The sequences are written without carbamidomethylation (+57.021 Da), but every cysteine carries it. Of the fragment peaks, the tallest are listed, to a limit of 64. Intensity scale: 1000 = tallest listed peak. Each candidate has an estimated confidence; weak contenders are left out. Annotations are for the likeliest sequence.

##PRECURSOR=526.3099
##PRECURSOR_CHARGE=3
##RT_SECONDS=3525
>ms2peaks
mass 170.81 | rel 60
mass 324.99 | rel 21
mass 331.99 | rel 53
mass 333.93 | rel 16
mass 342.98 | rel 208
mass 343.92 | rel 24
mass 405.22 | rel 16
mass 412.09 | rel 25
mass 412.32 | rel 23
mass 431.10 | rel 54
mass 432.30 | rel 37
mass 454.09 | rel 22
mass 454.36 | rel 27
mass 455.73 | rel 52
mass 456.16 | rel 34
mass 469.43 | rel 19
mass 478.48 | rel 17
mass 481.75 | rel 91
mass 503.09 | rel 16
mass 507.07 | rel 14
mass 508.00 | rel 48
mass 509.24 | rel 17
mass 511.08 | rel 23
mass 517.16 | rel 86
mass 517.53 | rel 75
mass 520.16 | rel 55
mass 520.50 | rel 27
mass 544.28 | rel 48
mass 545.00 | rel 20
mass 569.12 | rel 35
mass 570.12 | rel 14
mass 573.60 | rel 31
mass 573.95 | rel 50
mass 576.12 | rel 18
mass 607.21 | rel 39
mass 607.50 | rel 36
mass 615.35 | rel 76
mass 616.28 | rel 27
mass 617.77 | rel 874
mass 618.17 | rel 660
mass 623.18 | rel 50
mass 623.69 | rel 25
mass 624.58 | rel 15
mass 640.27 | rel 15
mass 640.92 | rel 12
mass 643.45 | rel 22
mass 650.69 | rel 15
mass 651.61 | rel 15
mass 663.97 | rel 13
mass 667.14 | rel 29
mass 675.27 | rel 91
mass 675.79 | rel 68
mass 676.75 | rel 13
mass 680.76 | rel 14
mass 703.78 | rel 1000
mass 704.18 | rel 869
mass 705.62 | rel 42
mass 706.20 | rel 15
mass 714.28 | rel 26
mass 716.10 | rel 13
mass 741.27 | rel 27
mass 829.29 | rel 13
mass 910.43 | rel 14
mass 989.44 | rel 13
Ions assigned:
- y15^2+, 703.78
- y13^2+, 617.77
- b4, 342.98
- y14^2+, 675.27
- b10^2+, 481.75
- b11^2+, 517.16
- y7, 615.35
- y5, 431.10
- y4, 331.99
- y10^2+, 455.73
- b12^2+, 573.95
- b13^2+, 623.18
- y6, 544.28
- y12^2+, 569.12
- b7, 667.14
- y7 13C, 616.28
- y8, 714.28
- b6, 511.08
Sequences that fit: {"GLGDPARPVVAIVGGAK": 0.99}
PTMs: none
Error: -1.1 ppm
Measured neutral mass: 1575.908 Da

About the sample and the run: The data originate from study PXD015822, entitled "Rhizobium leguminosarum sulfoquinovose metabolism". The sample comes from Rhizobium cf. leguminosarum. Digestion was done with trypsin. Spectra were recorded on LTQ Orbitrap Elite using CID fragmentation. Fragment m/z values are accurate only to about 0.5.